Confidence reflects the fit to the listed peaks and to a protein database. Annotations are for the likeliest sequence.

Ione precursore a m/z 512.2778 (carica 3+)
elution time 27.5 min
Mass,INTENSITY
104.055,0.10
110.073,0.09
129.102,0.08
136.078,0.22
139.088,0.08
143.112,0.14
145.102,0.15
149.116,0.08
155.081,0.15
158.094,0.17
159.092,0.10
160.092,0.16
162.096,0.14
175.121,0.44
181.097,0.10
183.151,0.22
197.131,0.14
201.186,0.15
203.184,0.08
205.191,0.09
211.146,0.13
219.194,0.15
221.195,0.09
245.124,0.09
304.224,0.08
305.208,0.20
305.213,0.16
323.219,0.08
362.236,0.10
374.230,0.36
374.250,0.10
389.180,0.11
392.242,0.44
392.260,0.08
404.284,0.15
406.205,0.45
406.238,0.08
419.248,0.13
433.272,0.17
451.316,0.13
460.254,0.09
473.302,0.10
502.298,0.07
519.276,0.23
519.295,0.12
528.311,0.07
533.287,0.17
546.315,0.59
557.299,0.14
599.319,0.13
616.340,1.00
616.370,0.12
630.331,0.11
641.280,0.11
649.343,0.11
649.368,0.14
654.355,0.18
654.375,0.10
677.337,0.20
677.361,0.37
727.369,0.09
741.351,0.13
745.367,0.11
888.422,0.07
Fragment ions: immonium M (104.06); y1-NH3 (158.09); y1 (175.12); y2-NH3 (245.12); whole tag (305.21); y4-NH3 (389.18); b1 (392.24); y4 (406.21); y5 (519.30); b3-H2O (528.31); b3 (546.32); y6-NH3 (599.32); y6 (616.34); a4 (649.37); b4 (677.36); y7-H2O (727.37)
Leading candidate: [iTRAQ8plex]-SPGMLEPLGSSR
Estimated confidence: firm, 99%
Formula: C58[13C]7H111N18[15N]O21S | Theoretical neutral mass: 1533.8128 Da | Protein match: Spt5 C-terminal domain-containing protein (SRRM2, A0ABI7WIZ0) | Protein positions: 2133-2144 | Observed mass: 1533.812 Da

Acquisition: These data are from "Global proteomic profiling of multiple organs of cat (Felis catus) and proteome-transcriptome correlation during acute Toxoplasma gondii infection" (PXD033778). Species sampled: Felis catus. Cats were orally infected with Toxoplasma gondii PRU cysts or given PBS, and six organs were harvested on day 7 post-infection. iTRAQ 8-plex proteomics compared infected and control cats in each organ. The sample: time: 7 days post-infection. Proteins were subjected to digestion with trypsin. The mass spectrometer used for acquisition was TripleTOF 5600.